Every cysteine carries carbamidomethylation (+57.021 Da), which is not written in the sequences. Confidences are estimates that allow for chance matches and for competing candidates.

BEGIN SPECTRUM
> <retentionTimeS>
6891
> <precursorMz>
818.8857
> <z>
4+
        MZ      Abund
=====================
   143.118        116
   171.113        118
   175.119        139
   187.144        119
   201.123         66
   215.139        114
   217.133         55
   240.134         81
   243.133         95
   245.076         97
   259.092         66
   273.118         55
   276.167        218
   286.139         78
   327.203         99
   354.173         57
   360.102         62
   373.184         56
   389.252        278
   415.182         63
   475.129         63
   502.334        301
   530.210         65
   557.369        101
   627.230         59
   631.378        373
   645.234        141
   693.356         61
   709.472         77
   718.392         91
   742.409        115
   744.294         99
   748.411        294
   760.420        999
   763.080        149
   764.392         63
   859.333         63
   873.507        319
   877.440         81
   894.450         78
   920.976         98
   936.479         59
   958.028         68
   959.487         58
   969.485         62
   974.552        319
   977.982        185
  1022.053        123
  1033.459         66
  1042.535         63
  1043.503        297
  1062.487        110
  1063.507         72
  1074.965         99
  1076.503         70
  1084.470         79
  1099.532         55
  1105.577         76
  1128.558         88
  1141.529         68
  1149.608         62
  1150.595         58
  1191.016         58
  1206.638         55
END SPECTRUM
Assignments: 175.119 (y(1)), 276.167 (y(2)), 389.252 (y(3)), 502.334 (y(4)), 631.378 (y(5)), 760.420 (y(6)), 873.507 (y(7)), 974.552 (y(8)), 1206.638 (y(10)), 171.113 (b(2)), 286.139 (b(3)), 415.182 (b(4)), 530.210 (b(5)), 645.234 (b(6)), 859.333 (b(8)), 742.409 (y(6)-18), 627.230 (b(6)-18), 1074.965 (b(20)-18^2), 1191.016 (b(22)-18^2), 143.118 (a(2)), 187.144 (int TI-28), 215.139 (int TI), 243.133 (int IE), 245.076 (int DE), 259.092 (int EE), 360.102 (int DED), 475.129 (int DEDD)
Putative IDs: {"VADEDDVDNEEAALLHEEATMTIEELLTR picked at isotope +1": "highly likely, 90%"}
PTMs: none
Theoretical neutral mass: 3270.5086 Da
Bonds covered: 15 of 28
Neutral mass: 3271.514 Da (M+1 peak)

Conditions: The specimen is from Homo sapiens. The sample: strain: NB4; material: cells; medium: RPMI-1640; method: label-free nanoLC-MS/MS, Q Exactive, Top10 HCD. Proteins were digested with trypsin. The method of fragmentation was HCD.